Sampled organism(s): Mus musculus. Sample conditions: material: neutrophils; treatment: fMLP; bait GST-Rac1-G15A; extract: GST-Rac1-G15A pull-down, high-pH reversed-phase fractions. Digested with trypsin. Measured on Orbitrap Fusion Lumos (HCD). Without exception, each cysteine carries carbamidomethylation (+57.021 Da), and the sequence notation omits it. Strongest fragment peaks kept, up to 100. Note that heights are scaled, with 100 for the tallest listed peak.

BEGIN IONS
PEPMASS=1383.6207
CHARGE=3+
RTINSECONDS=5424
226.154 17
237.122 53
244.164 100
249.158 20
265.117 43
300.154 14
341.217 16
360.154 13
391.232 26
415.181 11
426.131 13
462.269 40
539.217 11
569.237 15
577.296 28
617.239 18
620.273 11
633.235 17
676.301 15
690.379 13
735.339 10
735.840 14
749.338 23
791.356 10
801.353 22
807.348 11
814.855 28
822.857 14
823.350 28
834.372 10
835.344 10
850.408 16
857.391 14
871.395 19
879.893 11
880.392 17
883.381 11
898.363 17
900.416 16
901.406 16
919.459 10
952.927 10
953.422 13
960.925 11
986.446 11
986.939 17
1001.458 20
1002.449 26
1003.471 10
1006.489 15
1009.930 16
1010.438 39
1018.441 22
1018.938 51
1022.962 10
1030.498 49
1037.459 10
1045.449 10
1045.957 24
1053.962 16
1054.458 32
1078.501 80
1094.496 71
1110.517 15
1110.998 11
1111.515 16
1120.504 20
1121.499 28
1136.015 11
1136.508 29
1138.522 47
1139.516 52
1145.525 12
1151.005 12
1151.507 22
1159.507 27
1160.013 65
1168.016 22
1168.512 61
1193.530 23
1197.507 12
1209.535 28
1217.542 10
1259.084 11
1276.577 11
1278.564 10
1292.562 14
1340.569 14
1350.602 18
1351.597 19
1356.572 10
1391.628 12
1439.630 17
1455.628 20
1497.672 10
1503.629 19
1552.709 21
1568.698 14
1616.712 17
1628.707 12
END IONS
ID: TYLNGDHVTHPDFM[Oxidation]LYDALDVVLYM[Oxidation]DPMCLDAFPK [0.75]; or TYLNGDHVTHPDFM[Oxidation]LYDALDVVLYMDPM[Oxidation]CLDAFPK [0.20]
Organism: Schistosoma japonicum
Assignments (best match): 226.154 = y2-18 | 237.122 = a2 | 244.164 = y2 | 265.117 = b2 | 300.154 = internal DAL | 360.154 = internal PDF | 391.232 = y3 | 415.181 = internal DALD | 426.131 = internal YM[Oxidation]D | 462.269 = y4 | 539.217 = internal M[Oxidation]LYD | 577.296 = y5 | 617.239 = internal PMCLD | 620.273 = internal PDFM[Oxidation]L | 690.379 = y6 | 749.338 = b13^2 | 801.353 = b7 | 822.857 = b14^2 | 850.408 = y7 | 900.416 = b8 | 960.925 = b16^2 | 1001.458 = b9 | 1009.930 = b17-17^2 | 1018.441 = b17^2 | 1018.938 = b17^2+i | 1045.449 = b18-17^2 | 1045.957 = b18-17^2+i | 1053.962 = b18^2 | 1054.458 = b18^2+i | 1078.501 = y9 | 1120.504 = b10-18 | 1121.499 = b10-17 | 1138.522 = b10 | 1139.516 = b10+i | 1159.507 = b20-17^2 | 1160.013 = b20-17^2+i | 1168.016 = b20^2 | 1193.530 = y10 | 1217.542 = b21^2 | 1340.569 = y11 | 1350.602 = b12 | 1351.597 = b12+i | 1391.628 = y23-17^2 | 1439.630 = y12-64 | 1497.672 = b13 | 1503.629 = y12 | 1552.709 = y13-64 | 1616.712 = y13